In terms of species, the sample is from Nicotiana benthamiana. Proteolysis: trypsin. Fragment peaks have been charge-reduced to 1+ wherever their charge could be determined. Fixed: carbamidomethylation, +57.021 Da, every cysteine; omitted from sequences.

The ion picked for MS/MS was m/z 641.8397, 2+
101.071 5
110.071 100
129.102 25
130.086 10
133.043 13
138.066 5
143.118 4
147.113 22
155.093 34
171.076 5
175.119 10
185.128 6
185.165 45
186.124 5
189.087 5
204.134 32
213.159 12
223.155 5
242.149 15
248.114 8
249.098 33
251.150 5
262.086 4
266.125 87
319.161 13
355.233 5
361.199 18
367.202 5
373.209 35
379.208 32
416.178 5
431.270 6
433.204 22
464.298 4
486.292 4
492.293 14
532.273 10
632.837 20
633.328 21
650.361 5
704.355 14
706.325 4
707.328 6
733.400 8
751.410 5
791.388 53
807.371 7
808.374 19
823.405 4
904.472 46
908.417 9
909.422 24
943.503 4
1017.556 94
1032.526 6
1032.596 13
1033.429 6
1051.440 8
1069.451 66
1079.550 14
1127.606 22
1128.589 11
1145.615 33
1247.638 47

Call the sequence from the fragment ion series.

Converting the precursor at m/z 641.8397 (2+) to neutral mass gives 1281.665 Da.

y ladder (C-terminus first), start = water + proton (19.018):
y1 147.113: +128.095 = K
y2 204.134: +57.021 = G
y3 319.161: +115.027 = D
y4 433.204: +114.043 = N
y5 532.273: +99.069 = V
y7 704.355: +172.082 = a gap consistent with A + T
y8 791.388: +87.033 = S
y9 904.472: +113.084 = L/I
y10 1017.556: +113.084 = L/I
y11 1145.615: +128.059 = Q
The whole peptide (MH+) lies 137.06 above the last y ion, matching H

The b ions, taken from the N-terminus, build up from a proton (1.007):
b2 266.125: +265.118 = a gap consistent with H + Q
b3 379.208: +113.083 = L/I
b4 492.293: +113.085 = L/I
b6 650.361: +158.068 = a gap consistent with A + S, or G + T
b7 751.410: +101.049 = T
b 1079.550: +328.140 = an unresolved gap
Taking water and the last b ion from MH+ leaves 185.11 = a gap consistent with G + K

From b 650.361, y 704.355 and the neutral mass: 71.04 = A

The peptide HQLISATVNDGK is the match, with a theoretical mass of 1281.668 Da. The ladders do not distinguish L from I.

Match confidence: very strong, 99%
Peak identities: [(101.071, "Imm-Q"), (110.071, "Imm-H"), (129.102, "y1-H2O"), (130.086, "y1-NH3"), (147.113, "y1"), (186.124, "y2-H2O"), (204.134, "y2"), (242.149, "int(QL)"), (248.114, "b2-H2O"), (249.098, "b2-NH3"), (266.125, "b2"), (319.161, "y3"), (355.233, "int(QLI)"), (361.199, "b3-H2O"), (367.202, "b7-H2O++"), (373.209, "int(ISAT)"), (379.208, "b3"), (416.178, "y4-NH3"), (433.204, "y4"), (464.298, "a4"), (492.293, "b4"), (532.273, "y5"), (632.837, "parent-H2O++"), (650.361, "b6"), (704.355, "y7"), (733.400, "b7-H2O"), (751.410, "b7"), (791.388, "y8"), (904.472, "y9"), (1017.556, "y10"), (1079.550, "b10"), (1127.606, "y11-H2O"), (1128.589, "y11-NH3"), (1145.615, "y11")]